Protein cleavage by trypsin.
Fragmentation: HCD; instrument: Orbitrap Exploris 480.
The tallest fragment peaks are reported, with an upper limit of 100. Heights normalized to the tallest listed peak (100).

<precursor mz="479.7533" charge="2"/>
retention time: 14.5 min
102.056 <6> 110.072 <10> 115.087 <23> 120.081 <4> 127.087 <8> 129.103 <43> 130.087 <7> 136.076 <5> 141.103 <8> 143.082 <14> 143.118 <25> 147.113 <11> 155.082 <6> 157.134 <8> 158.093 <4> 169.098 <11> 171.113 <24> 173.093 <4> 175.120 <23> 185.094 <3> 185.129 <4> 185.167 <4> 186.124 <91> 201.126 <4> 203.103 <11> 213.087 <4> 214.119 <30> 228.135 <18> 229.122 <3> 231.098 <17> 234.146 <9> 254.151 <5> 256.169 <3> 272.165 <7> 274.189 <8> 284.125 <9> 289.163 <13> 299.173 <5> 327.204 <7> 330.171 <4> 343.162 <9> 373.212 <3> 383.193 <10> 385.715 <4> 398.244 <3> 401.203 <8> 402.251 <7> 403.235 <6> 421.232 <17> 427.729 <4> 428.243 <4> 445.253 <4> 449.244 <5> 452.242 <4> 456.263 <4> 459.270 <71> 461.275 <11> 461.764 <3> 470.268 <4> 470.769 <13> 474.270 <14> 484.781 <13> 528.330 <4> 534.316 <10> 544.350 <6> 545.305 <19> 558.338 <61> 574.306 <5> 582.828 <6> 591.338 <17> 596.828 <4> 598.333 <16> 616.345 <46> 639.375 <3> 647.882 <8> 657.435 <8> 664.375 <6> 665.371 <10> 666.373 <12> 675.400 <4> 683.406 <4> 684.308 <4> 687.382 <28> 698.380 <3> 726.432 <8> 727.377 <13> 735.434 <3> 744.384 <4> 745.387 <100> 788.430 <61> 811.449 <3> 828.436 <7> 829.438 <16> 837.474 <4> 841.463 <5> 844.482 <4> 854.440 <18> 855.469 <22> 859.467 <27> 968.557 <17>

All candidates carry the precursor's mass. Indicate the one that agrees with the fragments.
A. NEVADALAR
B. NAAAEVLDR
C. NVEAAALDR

C
b and y ions that find a matching peak: 4 for A, 2 for B and 8 for C.

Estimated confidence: firm, 99%
Fragment ions:
102.056: imm(E)
158.093: y1-NH3
175.120: y1
186.124: a2
214.119: b2
229.122: y4-NH3^2
256.169: int. AAL
327.204: int. AAAL
343.162: b3
403.235: y3
456.263: y4-H2O
474.270: y4
545.305: y5
598.333: y6-H2O
616.345: y6
727.377: y7-H2O
745.387: y7
Likely also present: VATEVGLGGR [z=2] - b2 171.113, y3 289.163, b4 401.203, y5 459.270, y6 558.338, y7 687.382, y8 788.430, y9 859.467